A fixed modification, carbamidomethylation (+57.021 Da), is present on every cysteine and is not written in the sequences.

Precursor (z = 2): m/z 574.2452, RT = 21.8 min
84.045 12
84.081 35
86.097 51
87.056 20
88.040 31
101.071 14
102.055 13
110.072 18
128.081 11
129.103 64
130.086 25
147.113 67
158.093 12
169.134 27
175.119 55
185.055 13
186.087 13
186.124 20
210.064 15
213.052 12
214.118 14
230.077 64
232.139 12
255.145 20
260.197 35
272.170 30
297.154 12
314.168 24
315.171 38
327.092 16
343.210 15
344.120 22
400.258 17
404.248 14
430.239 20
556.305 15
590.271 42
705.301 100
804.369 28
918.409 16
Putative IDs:
1) DNNVDCSAPR (prob. 0.99)
PTMs: only the fixed ones
Formula: C43H70N16O19S
Monoisotopic mass: 1146.4724 Da
Error: +3.0 ppm
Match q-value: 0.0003
Observed mass: 1146.476 Da
Residues the ladder does not order: D1-N2
Assignments:
imm(N): 87.056
a1: 88.040
y1-NH3: 158.093
y1: 175.119
int NV-CO: 186.124
b2-NH3: 213.052
int NV: 214.118
b2: 230.077
y2-NH3: 255.145
y2: 272.170
b3-NH3: 327.092
y3: 343.210
b3: 344.120
y4: 430.239
y5: 590.271
y6: 705.301
y7: 804.369
y8: 918.409

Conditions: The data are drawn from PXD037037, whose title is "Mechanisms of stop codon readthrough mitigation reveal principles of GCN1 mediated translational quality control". The study covers Caenorhabditis elegans and Homo sapiens. The proteins underwent trypsin digestion. Recorded with HCD fragmentation (instrument: Q Exactive HF).